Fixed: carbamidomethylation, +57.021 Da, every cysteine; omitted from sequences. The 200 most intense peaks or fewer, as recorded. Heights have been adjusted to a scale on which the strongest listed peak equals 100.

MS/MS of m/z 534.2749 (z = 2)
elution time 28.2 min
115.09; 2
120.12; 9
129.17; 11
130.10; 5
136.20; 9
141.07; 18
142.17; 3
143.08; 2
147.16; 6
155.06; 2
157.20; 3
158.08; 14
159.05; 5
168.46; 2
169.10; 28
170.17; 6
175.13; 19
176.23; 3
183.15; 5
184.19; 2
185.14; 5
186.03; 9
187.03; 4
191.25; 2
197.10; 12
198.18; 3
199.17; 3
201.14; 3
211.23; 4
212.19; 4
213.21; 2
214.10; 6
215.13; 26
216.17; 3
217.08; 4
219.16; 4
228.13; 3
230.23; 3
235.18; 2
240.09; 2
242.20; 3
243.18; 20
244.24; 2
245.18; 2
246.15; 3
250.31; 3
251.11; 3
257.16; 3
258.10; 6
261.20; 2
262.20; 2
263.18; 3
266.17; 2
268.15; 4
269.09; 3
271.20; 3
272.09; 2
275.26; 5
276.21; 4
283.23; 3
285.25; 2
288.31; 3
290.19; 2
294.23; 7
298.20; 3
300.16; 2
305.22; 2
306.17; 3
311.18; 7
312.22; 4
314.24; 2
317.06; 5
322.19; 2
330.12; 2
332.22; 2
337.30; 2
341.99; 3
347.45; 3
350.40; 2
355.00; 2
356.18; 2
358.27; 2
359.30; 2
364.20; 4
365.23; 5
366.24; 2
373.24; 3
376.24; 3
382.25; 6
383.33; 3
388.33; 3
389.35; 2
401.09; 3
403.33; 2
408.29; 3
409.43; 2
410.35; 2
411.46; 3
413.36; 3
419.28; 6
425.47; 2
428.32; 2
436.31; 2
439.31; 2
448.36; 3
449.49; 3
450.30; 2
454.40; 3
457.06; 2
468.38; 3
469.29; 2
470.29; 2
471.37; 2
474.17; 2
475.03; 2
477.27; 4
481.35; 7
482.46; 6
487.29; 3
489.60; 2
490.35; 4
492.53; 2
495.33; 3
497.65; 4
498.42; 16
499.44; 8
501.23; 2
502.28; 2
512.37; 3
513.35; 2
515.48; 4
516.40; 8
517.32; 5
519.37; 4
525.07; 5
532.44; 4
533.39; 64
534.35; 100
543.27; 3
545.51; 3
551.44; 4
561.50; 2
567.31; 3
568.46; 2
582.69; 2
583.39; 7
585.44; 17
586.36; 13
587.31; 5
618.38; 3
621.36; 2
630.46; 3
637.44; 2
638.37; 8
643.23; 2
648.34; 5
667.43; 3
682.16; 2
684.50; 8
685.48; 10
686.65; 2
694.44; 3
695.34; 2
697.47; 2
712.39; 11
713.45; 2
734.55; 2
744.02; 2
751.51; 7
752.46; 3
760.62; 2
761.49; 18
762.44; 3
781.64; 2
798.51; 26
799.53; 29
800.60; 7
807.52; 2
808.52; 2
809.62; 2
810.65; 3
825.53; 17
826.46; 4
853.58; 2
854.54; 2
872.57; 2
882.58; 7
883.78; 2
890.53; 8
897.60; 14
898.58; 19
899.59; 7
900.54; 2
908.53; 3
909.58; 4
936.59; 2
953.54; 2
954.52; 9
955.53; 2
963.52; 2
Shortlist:
1. IEIEAM[+15.9949]AFK (near certain)
Chemical formula: C48H78N10O15S; Explained intensity: 13%; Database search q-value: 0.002; Precursor neutral mass: 1066.535 Da; Residues the ladder does not order: none
Peak labels: immonium F 120.12; y1-H2O 129.17; y1 147.16; a2 215.13; b2 243.18; y2 294.23; b3 356.18; y3 365.23; y4 512.37; y5 583.39; y6 712.39; y6 M+1 713.45; y7 825.53; y7 M+1 826.46; y8 954.52; y8 M+1 955.53

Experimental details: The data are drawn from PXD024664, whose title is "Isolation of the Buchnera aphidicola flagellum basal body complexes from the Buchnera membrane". Derived from Buchnera aphidicola str. APS (Acyrthosiphon pisum). Tests a procedure to isolate flagellum basal body complexes from the membrane of the aphid endosymbiont Buchnera aphidicola. Samples were taken at five successive purification steps (lysate, pH 10, first spin, third spin, final pellet) and analysed by proteomics to follow the enrichment of flagellum-related proteins. The sample: strain: APS (symbiont of Acyrthosiphon pisum); material: Buchnera cells isolated from pea aphids; host: Acyrthosiphon pisum line LSR1, 4th instar. The proteins underwent trypsin digestion. Measurements were performed with Orbitrap Fusion as the instrument. The fragment scans are low resolution (about ±0.5 m/z).